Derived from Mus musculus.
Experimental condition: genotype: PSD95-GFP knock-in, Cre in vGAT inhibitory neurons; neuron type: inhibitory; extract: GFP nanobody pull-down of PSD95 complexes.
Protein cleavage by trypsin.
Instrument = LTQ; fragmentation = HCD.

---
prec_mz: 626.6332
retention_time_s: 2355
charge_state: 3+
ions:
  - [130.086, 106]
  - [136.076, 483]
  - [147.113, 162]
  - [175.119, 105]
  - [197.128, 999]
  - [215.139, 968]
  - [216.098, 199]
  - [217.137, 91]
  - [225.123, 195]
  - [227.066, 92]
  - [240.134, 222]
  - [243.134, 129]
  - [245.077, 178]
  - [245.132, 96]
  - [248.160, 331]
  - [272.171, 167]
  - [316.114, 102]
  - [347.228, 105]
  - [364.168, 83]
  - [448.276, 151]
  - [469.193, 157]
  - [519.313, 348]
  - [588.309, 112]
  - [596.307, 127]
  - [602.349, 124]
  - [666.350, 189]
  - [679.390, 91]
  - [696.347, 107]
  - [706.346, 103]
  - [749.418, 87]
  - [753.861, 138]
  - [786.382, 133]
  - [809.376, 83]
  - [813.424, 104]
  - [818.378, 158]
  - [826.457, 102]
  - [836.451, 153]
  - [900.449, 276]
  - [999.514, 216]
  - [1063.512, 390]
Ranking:
#1 EIEDAEKYSFM[Oxidation]ATVTK (confidence 99%)
Elemental formula: C82H128N18O30S; Monoisotopic mass: 1876.8764 Da; Error: +0.7 ppm; Backbone bonds with an ion: 13 of 15; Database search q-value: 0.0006; From protein: S-adenosylhomocysteine hydrolase-like protein 1 (Ahcyl1, Q80SW1); Location: 21-36; Organism: Mus musculus; Measured neutral mass: 1876.878 Da; Stretches of unproven order: E1-I2, A5-E6
What each peak is: 130.086 = y1-NH3; 136.076 = Imm-Y; 147.113 = y1; 215.139 = a2; 225.123 = b2-H2O; 227.066 = int ED-H2O; 243.134 = b2; 245.077 = int ED; 248.160 = y2; 316.114 = int EDA; 347.228 = y3; 448.276 = y4; 469.193 = b4-H2O; 519.313 = y5; 596.307 = y10^2; 602.349 = y6-CH4SO; 666.350 = y6; 696.347 = y12^2; 749.418 = y7-CH4SO; 753.861 = y13^2; 786.382 = y14-CH4SO^2; 809.376 = y14-H2O^2; 813.424 = y7; 818.378 = y14^2; 836.451 = y8-CH4SO; 900.449 = y8; 999.514 = y9-CH4SO; 1063.512 = y9